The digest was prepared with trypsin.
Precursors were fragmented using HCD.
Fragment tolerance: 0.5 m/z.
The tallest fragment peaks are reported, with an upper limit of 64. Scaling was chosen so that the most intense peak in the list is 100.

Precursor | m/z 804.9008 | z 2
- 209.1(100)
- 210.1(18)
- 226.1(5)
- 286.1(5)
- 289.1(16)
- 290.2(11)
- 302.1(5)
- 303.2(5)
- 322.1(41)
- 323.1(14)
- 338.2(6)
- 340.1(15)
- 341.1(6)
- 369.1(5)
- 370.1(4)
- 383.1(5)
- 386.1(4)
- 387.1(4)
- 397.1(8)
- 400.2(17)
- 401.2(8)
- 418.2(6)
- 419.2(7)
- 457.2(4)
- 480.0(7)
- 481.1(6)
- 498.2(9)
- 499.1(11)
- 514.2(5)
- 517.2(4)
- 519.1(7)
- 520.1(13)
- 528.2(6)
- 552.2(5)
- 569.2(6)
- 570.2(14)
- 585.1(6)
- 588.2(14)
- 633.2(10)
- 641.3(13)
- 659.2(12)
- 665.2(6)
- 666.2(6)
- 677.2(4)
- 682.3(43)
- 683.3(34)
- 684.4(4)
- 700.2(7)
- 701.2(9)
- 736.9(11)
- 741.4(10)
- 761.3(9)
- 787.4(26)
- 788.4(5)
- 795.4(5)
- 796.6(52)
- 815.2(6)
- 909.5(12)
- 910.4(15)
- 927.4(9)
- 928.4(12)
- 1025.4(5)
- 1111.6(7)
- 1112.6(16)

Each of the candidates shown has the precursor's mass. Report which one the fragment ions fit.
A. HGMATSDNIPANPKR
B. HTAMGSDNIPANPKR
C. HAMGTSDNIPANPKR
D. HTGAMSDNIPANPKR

C, sequence HAMGTSDNIPANPKR. Matched b and y ions per candidate: 12 for A, 11 for B, 15 for C and 11 for D.

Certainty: almost certain, 99%
Peak assignments:
400.2,y3
514.2,y4
682.3,y6
795.4,y7
909.5,y8
1111.6,y10
209.1,b2
340.1,b3
397.1,b4
498.2,b5
585.1,b6
700.2,b7
927.4,b9
286.1,y2-NH3
322.1,b3-H2O
910.4,b9-NH3
369.1,a4